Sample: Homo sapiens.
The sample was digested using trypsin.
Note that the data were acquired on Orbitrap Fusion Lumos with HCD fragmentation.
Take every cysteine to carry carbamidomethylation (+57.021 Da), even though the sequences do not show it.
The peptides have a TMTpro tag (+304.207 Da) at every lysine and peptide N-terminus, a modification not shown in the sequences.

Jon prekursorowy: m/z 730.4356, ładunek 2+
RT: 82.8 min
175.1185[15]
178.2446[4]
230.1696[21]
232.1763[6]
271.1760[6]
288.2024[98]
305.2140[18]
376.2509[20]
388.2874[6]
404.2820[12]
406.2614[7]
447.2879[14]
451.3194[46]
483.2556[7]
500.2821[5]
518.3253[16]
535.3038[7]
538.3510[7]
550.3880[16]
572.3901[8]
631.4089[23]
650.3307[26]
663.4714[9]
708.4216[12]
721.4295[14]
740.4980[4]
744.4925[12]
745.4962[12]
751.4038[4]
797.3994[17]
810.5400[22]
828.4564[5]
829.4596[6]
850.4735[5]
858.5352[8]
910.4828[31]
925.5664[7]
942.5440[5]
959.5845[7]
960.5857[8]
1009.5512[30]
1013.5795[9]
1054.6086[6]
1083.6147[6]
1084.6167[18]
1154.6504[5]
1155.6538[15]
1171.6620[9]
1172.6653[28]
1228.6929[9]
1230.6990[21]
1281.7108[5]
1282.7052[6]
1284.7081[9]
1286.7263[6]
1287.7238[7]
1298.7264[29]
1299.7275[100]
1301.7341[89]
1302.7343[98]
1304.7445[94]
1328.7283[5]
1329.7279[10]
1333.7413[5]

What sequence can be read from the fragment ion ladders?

The neutral mass calculated from the precursor m/z 730.4356 and charge 2+ is 1458.857 Da.

y series | from C-terminus | start H2O + H+ (19.018):
y1 451.3194: +432.3016 = K(+304.21)
y2 550.3880: +99.0686 = V
y3 663.4714: +113.0834 = L/I
y4 810.5400: +147.0686 = F
y5 925.5664: +115.0264 = D
y6 1054.6086: +129.0422 = E
MH+ minus the last y ion: 405.26 = T with the terminal +304.21

b series, N-terminal residue first, counted from a proton (1.007):
b1 406.2614: +405.2541 = T with the terminal +304.21
b2 535.3038: +129.0424 = E
b3 650.3307: +115.0269 = D
b4 797.3994: +147.0687 = F
b5 910.4828: +113.0834 = L/I
b6 1009.5512: +99.0684 = V
Gap from the last b ion to MH+ - H2O: 432.30 = K(+304.21)

The peptide that matches is TEDFLVK, with a calculated mass of 1458.858 Da. Note that the steps do not separate L from I.

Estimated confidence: 0.99
Peaks accounted for:
451.3194 → y(1)
910.4828 → b(5)
1009.5512 → b(6)
650.3307 → b(3)
810.5400 → y(4)
305.2140 → cleaved tag
797.3994 → b(4)
550.3880 → y(2)
721.4295 → precursor-H2O(2+)
663.4714 → y(3)
925.5664 → y(5)
406.2614 → b(1)
535.3038 → b(2)
1054.6086 → y(6)